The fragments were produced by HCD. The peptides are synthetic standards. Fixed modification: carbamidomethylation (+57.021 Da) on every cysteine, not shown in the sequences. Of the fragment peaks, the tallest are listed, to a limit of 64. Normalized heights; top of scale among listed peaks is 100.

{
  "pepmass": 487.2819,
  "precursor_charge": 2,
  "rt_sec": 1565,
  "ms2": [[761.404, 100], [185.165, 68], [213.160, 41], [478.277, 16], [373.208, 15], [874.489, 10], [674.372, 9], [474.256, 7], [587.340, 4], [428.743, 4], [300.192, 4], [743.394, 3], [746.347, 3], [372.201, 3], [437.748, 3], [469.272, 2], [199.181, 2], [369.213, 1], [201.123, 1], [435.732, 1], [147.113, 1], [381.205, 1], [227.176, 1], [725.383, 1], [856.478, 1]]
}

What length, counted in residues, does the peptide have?
Residues: 9.

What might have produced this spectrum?
VLSSLTPEK (0.99)

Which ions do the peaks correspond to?
y1	147.113
a2	185.165
int. LS	201.123
b2	213.160
b3	300.192
b4-H2O	369.213
y7-H2O++	372.201
y3	373.208
y7++	381.205
y8-H2O++	428.743
y8++	437.748
y4	474.256
precursor-H2O++	478.277
y5	587.340
y6	674.372
y7-H2O	743.394
y7	761.404
y8-H2O	856.478
y8	874.489

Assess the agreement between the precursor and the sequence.
m/z (calc) = 487.2819; error = +0.1 ppm.

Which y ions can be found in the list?
y1, y3, y4, y5, y6, y7 and y8.